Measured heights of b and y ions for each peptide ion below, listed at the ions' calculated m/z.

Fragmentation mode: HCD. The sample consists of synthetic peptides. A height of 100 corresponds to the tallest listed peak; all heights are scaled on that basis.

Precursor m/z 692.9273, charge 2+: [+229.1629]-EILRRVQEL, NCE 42
132.1019 23 y1
359.2128 100 b1
371.2447 7 b4++
389.2031 5 y3
400.7405 4 y6++
449.2952 23 b5++
457.2825 18 y7++
472.2969 66 b2
498.8294 10 b6++
513.8246 21 y8++
562.8587 18 b7++
585.3809 54 b3
644.3726 32 y5
741.4821 23 b4
800.4737 5 y6
913.5578 10 y7

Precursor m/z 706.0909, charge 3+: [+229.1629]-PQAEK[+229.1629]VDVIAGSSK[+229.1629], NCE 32
376.2757 14 y1
463.3078 7 y2
506.8132 21 b5++
550.3398 7 y3
556.3474 7 b6++
607.3613 44 y4
613.8609 100 b7++
663.3951 56 b8++
678.3984 49 y5
719.9371 23 b9++
755.4557 15 b10++
783.9664 3 b11++
791.4824 18 y6
870.9985 5 b13++
890.5508 7 y7
1005.5778 5 y8
1226.7145 3 b7

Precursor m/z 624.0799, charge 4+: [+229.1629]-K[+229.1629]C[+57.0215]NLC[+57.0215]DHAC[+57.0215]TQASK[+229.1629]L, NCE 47
132.1019 2 y1
294.2177 4 b1++
374.2330 4 b2++
431.2545 29 b3++
453.9011 21 y10+++
462.9056 8 b7+++
486.5846 1 b8+++
487.7965 14 b4++
489.3598 11 y2
567.8118 17 b5++
576.3918 15 y3
587.4281 3 b1
616.2969 3 b11+++
625.3253 100 b6++
647.4290 16 y4
680.3480 4 y10++
693.8547 7 b7++
729.3733 2 b8++
775.4875 3 y5
861.5017 2 b3
876.5352 3 y6
974.5858 1 b4
1036.5658 1 y7
1249.6433 3 b6

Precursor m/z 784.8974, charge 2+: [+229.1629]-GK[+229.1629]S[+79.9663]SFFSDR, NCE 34
175.1190 100 y1
287.1917 5 b1
290.1459 7 y2
377.1779 10 y3
524.2463 10 y4
596.8120 1 b6++
644.4496 10 b2
671.3148 7 y5
697.8415 5 b8++
758.3468 19 y6
1279.6488 3 b7
1394.6758 3 b8

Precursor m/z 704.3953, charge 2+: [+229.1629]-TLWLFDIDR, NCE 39
175.1190 100 y1
290.1459 7 y2
331.2179 38 b1
403.2299 82 y3
444.3019 38 b2
518.2569 5 y4
630.3813 39 b3
665.3253 9 y5
743.4653 30 b4
778.4094 12 y6
890.5338 7 b5
964.4887 14 y7
1005.5607 37 b6
1077.5728 10 y8
1118.6448 2 b7
1233.6716 9 b8

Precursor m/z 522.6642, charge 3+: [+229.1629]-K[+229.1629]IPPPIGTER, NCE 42
175.1190 30 y1
294.2177 100 b1++
304.1616 1 y2
336.6874 10 y6++
350.7597 80 b2++
385.2138 21 y7++
399.2861 20 b3++
433.7402 4 y8++
447.8125 4 b4++
462.2307 9 y4
552.8809 3 b6++
575.3148 7 y5
581.3916 3 b7++
587.4281 28 b1
672.3675 30 y6
696.4368 1 b9++
700.5121 7 b2
769.4203 23 y7
866.4730 33 y8
979.5571 4 y9

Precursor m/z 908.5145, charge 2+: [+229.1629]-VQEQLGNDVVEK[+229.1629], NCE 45
329.2386 100 b1
376.2757 49 y1
457.2972 71 b2
505.3183 34 y2
586.3398 64 b3
604.3867 23 y3
703.4551 10 y4
714.3984 47 b4
818.4821 3 y5
827.4824 10 b5
884.5039 6 b6
932.5250 1 y6
989.5465 3 y7
998.5468 4 b7
1102.6306 1 y8
1113.5737 17 b8

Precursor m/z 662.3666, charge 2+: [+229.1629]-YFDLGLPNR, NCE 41
175.1190 49 y1
289.1619 3 y2
386.2146 33 y3
393.2336 33 b1
499.2987 6 y4
540.3019 15 b2
556.3202 15 y5
655.3289 94 b3
669.4042 100 y6
768.4130 24 b4
784.4312 9 y7
825.4344 79 b5
931.4996 17 y8
938.5185 17 b6

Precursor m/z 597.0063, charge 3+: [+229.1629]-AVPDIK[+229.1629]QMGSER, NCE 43
175.1190 51 y1
301.2073 100 b1
304.1616 4 y2
391.1936 2 y3
400.2757 62 b2
448.2150 9 y4
532.7896 3 y7++
541.8524 15 b6++
579.2555 7 y5
589.3317 31 y8++
605.8817 11 b7++
612.3555 35 b4
646.8452 2 y9++
671.4019 3 b8++
695.3715 22 y10++
699.9126 2 b9++
707.3141 6 y6
725.4395 3 b5
744.9057 3 y11++
807.9499 3 b11++
1064.5720 2 y7
1177.6560 2 y8
1389.7357 4 y10

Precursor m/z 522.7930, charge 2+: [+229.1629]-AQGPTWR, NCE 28
175.1190 80 y1
301.2073 42 b1
361.1983 16 y2
429.2659 37 b2
486.2874 37 b3
559.2987 8 y4
616.3202 26 y5
684.3878 100 b5
744.3787 34 y6
870.4671 38 b6

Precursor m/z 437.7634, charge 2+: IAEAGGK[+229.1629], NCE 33
185.1284 52 b2
314.1711 9 b3
376.2757 25 y1
433.2972 32 y2
490.3187 100 y3
561.3558 68 y4
690.3984 30 y5
761.4355 8 y6